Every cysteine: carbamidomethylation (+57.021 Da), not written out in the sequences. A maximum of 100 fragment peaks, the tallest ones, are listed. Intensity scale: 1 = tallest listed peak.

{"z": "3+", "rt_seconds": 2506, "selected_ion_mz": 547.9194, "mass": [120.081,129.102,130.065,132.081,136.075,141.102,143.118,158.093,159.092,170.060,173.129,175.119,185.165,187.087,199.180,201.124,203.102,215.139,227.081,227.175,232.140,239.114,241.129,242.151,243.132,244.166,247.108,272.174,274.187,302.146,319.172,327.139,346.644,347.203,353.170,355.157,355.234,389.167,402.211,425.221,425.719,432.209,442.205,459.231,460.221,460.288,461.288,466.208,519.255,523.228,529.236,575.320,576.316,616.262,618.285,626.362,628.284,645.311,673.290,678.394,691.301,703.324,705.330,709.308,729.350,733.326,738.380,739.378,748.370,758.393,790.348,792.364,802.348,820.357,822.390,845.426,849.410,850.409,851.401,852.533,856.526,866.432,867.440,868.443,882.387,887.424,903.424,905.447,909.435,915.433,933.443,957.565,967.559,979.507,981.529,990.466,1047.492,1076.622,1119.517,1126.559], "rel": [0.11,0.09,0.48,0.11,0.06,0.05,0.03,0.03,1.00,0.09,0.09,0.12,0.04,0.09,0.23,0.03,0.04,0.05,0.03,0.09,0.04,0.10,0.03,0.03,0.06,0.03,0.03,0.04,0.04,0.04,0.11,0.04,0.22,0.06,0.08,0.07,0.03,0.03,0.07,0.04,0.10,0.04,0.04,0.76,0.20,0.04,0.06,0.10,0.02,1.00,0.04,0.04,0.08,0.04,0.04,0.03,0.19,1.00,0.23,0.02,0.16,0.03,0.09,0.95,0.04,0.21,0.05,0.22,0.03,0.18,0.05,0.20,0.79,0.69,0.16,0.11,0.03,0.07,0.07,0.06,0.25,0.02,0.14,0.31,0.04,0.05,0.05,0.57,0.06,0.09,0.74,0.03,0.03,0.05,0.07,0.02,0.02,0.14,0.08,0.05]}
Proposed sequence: TRSDSWSLWGM[Oxidation]SGR
Certainty: very high
Chemical formula: C69H104N22O23S; Error: -0.1 ppm; Explained intensity: 65%; Neutral mass: 1640.736 Da; Order not fixed by the main ion series: T1-W6
Ions assigned: 175.12 -> y1, 232.14 -> y2, 319.17 -> y3, 466.21 -> y4, 523.23 -> y5, 709.31 -> y6, 355.16 -> y6(2+), 822.39 -> y7, 733.33 -> b6, 820.36 -> b7, 933.44 -> b8, 1119.52 -> b9, 158.09 -> y1-NH3, 302.15 -> y3-NH3, 402.21 -> y4-CH4SO, 459.23 -> y5-CH4SO, 645.31 -> y6-CH4SO, 691.30 -> y6-H2O, 346.64 -> y6-NH3(2+), 758.39 -> y7-CH4SO, 845.43 -> y8-CH4SO, 241.13 -> b2-NH3, 442.21 -> b4-H2O, 529.24 -> b5-H2O, 802.35 -> b7-H2O, 915.43 -> b8-H2O, 705.33 -> a6, 792.36 -> a7, 905.45 -> a8, 173.13 -> int(SL-CO), 201.12 -> int(SL), 159.09 -> imm W
Another precursor seems to contribute: LLQYDITAR/2 at m/z 546.81, with 227.18 -> b2, 347.20 -> y3, 355.23 -> b3, 460.29 -> y4, 738.38 -> y6, 866.43 -> y7

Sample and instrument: Species: Sordaria macrospora. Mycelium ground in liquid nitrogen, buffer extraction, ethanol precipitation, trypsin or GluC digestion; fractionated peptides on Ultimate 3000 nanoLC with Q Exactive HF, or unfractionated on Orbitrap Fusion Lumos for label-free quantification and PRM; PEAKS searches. Sample details: strain: R19027 (wild type); genotype: wild type; genome: PRJNA391581; material: mycelium; time: 7 days; medium: BMM liquid medium; method: trypsin digestion, pH 8. The proteins underwent trypsin digestion.